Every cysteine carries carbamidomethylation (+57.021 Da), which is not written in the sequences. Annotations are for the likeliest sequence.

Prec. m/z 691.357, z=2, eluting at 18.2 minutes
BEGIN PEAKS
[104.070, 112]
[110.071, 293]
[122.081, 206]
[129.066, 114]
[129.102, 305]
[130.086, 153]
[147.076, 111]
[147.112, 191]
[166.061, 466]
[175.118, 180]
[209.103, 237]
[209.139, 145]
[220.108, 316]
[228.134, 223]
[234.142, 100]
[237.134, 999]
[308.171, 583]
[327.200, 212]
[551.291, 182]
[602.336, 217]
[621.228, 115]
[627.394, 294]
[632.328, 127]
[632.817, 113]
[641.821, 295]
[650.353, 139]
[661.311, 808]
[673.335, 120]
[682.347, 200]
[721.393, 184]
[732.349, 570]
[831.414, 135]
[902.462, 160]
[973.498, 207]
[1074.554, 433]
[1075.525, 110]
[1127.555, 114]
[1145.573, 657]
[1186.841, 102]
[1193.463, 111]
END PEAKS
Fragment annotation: 147.11 (y1 +K) | 661.31 (y7) | 732.35 (y8 +A) | 831.41 (y9 +V) | 902.46 (y10 +A) | 973.50 (y11 +A) | 1145.57 (y13 +AT) | 641.82 (y14(2+) +H) | 237.13 (b2 +VH) | 308.17 (b3 +A) | 551.29 (b6 +TAA) | 650.35 (b7 +V) | 721.39 (b8 +A) | 129.10 (y1-H2O) | 130.09 (y1-NH3) | 1127.56 (y13-H2O) | 632.82 (y14-H2O(2+)) | 209.14 (a2) | 682.35 (precursor-H2O(2+)) | 209.10 (internal HA) | 110.07 (immonium H)
Match: VHATAAVAPGGSSEK [99%]
Modified residues: none
Formula: C58H96N18O21
Monoisotopic mass: 1380.6997 Da
Bond coverage: 9 of 14
Protein match: Phosphatidylinositol N-acetylglucosaminyltransferase subunit H conserved domain-containing protein (AXG93_590s1080, A0A176VWI9)
Residues: 756-770
Measured neutral mass: 1380.699 Da
Stretches of unproven order: P9-E14

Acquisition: Sampled organism(s): Marchantia polymorpha. Recorded for this sample: run type: fraction series; material: thallus with rhizoids; pooled conditions: Tak-1, Tak-2, Mpfer-1, Mpmri-1; extract: strong cation exchange fractionation; fraction: SCX fraction 6. Peptides were generated by digestion with trypsin. The measurements used Q Exactive Plus as the mass spectrometer and HCD for fragmentation.